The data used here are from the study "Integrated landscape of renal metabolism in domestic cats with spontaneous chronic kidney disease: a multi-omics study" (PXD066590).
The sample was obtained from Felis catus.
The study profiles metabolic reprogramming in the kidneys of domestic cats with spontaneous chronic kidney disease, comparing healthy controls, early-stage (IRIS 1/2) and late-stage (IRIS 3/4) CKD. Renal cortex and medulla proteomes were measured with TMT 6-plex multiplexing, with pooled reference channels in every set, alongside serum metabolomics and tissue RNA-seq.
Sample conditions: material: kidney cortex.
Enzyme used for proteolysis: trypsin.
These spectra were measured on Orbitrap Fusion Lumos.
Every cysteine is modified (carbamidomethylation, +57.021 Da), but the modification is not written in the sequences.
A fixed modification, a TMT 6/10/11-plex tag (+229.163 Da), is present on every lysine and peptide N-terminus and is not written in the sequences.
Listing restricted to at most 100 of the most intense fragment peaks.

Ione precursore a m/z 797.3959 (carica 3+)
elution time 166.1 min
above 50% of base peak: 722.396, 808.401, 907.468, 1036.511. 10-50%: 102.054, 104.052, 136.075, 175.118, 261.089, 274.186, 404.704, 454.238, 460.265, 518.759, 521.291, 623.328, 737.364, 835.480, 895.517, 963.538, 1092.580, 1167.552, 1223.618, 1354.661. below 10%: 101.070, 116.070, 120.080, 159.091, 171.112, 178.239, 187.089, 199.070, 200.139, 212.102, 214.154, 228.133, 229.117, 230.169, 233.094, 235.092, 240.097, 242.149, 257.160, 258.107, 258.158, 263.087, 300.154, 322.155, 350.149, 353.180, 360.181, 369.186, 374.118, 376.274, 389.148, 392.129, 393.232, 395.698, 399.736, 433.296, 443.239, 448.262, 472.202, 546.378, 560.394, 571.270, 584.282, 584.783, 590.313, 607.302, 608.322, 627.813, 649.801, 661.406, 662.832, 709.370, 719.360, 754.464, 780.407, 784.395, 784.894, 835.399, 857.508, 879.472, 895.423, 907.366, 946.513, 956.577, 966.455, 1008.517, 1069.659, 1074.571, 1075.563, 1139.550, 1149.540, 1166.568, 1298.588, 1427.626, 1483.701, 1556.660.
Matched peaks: y1+ +R (175.12); y2+ +V (274.19); y3+ +W (460.27); y4+ +Y (623.33); y5+ +V (722.40); y6+ +I (835.48); y7+ +Q (963.54); y8+ +E (1092.58); y9+ +M (1223.62); y10+ +M (1354.66); y11+ +E (1483.70); b1+ +Y (393.23); b2+ +Q (521.29); b3+ +S (608.32); b4+ +E (737.36); b5+ +A (808.40); b6+ +V (907.47); b7+ +E (1036.51); b8+ +M (1167.55); b9+ +M (1298.59); b10+ +E (1427.63); y2-NH3+ (257.16); y3-NH3+ (443.24); y7-NH3+ (946.51); y8-H2O+ (1074.57); b3-H2O+ (590.31); b4-H2O+ (719.36); b8-H2O+ (1149.54); a4+ (709.37); a5+ (780.41); a6+ (879.47); a7+ (1008.52); a8+ (1139.55); int(AV) (171.11); int(QI-CO) (214.15); int(VE) (229.12); int(EM-CO) (233.09); int(MM-CO) (235.09); int(EQ-H2O) (240.10); int(QI) (242.15); int(EQ) (258.11); int(EM) (261.09); int(MM) (263.09); int(EAV) (300.15); int(YW-CO) (322.16); int(YW) (350.15); int(EMM-H2O) (374.12); int(MEQ) (389.15); int(EMM) (392.13); immonium Q (101.07); immonium E (102.05); immonium M (104.05); immonium Y (136.08); immonium W (159.09); whole tag (230.17)
Peptide matches:
#1 YQSEAVEMMEQIVYWVR | very high, 99%
Error: +0.4 ppm; Matched intensity: 79%; Neutral mass: 2389.166 Da; Order taken from the database: none